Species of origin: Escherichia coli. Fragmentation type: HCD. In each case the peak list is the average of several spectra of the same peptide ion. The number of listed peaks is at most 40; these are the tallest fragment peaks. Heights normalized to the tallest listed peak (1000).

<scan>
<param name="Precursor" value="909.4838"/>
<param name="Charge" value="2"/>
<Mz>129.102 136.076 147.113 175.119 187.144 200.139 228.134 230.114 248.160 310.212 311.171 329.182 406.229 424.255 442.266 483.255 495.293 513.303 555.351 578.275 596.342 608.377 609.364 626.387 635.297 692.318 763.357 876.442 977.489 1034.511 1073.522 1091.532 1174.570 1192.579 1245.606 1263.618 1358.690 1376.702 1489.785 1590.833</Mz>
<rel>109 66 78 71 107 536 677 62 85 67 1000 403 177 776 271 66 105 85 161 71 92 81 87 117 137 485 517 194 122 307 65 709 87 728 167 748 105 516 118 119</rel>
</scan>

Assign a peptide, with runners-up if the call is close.
NITILATGGTIAGGGDSATK
Probability: 99%

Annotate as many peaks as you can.
311.171 (b3-18) | 424.255 (b4-18) | 1263.618 (y15) | 1192.579 (y14) | 1091.532 (y13) | 228.134 (b2) | 200.139 (a2) | 763.357 (y9) | 1376.702 (y16) | 692.318 (y8) | 329.182 (b3) | 1034.511 (y12) | 442.266 (b4) | 876.442 (y10) | 406.229 (y4) | 1245.606 (y15-18) | 555.351 (b5) | 635.297 (y7) | 977.489 (y11) | 1590.833 (y18) | 1489.785 (y17) | 626.387 (b6) | 129.102 (y1-18) | 1358.690 (y16-18) | 1174.570 (y14-18) | 609.364 (b6-17) | 248.160 (y2) | 608.377 (b6-18) | 147.113 (y1) | 578.275 (y6) | 1073.522 (y13-18) | 230.114 (int(ATG))

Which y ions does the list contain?
y1, y2, y4, y6, y7, y8, y9, y10, y11, y12, y13, y14, y15, y16, y17 and y18.